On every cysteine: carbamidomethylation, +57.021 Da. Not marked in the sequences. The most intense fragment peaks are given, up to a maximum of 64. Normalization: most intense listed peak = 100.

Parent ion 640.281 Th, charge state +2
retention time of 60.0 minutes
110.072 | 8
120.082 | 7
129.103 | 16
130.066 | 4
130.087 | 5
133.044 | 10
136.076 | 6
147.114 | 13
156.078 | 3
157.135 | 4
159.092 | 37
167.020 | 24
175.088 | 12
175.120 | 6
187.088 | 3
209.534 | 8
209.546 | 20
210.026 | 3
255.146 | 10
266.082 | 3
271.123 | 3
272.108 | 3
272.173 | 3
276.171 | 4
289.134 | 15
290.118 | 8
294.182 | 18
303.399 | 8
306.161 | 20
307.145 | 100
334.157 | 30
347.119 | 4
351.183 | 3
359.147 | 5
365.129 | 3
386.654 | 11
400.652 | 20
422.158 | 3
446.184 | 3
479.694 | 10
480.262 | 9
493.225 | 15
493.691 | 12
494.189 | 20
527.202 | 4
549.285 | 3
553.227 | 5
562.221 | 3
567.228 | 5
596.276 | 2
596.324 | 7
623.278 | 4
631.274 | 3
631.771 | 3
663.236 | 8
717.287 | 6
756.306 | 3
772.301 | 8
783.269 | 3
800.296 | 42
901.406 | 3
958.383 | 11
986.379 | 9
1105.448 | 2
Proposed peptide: RCECGHWFK
Est. probability: 99%
Modified residues: only the fixed ones; Elemental formula: C55H78N18O14S2; Share of listed intensity explained: 39%; Backbone bonds with an ion: 5 of 8; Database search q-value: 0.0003; Taxon: Drosophila melanogaster; Precursor neutral mass: 1278.547 Da; Stretches of unproven order: R1-E3, C4-G5
Identified fragments: imm H at 110.072, imm F at 120.082, y1-H2O at 129.103, y1-NH3 at 130.087, imm C(cam) at 133.044, y1 at 147.114, imm W at 159.092, y2-H2O at 276.171, y2 at 294.182, b6(2+) at 400.652, b3 at 446.184, y3 at 480.262, b7(2+) at 493.691, y8-H2O(2+) at 553.227, b8(2+) at 567.228, parent-H2O(2+) at 631.274, parent-NH3(2+) at 631.771, b5 at 663.236, a6 at 772.301, b6-NH3 at 783.269, b6 at 800.296, a7 at 958.383, b7 at 986.379, y8-H2O at 1105.448

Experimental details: The sample material stems from Drosophila melanogaster. The digest was prepared with trypsin. Fragmented by HCD.